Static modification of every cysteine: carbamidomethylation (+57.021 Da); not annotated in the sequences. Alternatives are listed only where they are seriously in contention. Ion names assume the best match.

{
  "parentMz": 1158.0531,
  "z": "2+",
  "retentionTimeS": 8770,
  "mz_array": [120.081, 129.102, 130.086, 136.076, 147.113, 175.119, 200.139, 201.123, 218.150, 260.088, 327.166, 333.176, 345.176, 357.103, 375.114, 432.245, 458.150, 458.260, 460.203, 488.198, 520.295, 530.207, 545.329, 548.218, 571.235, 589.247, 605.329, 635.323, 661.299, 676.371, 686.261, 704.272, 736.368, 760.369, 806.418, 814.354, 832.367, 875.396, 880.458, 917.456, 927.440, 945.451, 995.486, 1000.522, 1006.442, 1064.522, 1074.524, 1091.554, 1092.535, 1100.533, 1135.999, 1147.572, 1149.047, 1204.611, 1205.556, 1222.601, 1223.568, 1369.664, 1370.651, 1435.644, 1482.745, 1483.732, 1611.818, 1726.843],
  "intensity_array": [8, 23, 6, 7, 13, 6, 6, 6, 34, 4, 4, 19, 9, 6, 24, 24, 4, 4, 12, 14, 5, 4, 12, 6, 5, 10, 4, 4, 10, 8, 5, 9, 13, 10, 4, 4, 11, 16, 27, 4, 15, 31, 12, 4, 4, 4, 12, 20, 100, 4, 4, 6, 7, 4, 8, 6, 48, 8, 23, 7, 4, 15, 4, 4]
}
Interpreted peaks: imm(F) at 120.081, y1-H2O at 129.102, y1-NH3 at 130.086, y1 at 147.113, y2-H2O at 200.139, y2-NH3 at 201.123, y2 at 218.150, b3 at 260.088, int. TDK-H2O at 327.166, y3 at 333.176, int. TDK at 345.176, b4-H2O at 357.103, b4 at 375.114, y4 at 432.245, int. ITDK at 458.260, a5 at 460.203, b5 at 488.198, int. KLFM at 520.295, y5 at 545.329, int. PN[Deamidated]GFM at 548.218, b6-H2O at 571.235, b6 at 589.247, int. PN[Deamidated]GFMI at 661.299, y6 at 676.371, b7-H2O at 686.261, b7 at 704.272, y14^2 at 806.418, b8-H2O at 814.354, b8 at 832.367, y8 at 880.458, a9 at 917.456, b9-H2O at 927.440, b9 at 945.451, y9 at 995.486, y20^2 at 1100.533, precursor-H2O^2 at 1149.047, b11-H2O at 1205.556, b11 at 1223.568, y12 at 1370.651, b13 at 1435.644, y13 at 1483.732, y14 at 1611.818, y15 at 1726.843
Putative peptide: DGSDITDKLFMPN[Deamidated]GFMIVDAK 98%
Mods: deamidation on N13
Formula: C102H159N23O34S2
Monoisotopic mass: 2314.0861 Da
Measured neutral mass: 2314.092 Da
Order taken from the database: G2-S3, F10-M11, G14-F15

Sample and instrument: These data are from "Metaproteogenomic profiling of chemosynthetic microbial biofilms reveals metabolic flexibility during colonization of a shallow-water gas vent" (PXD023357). Proteolysis was carried out with trypsin.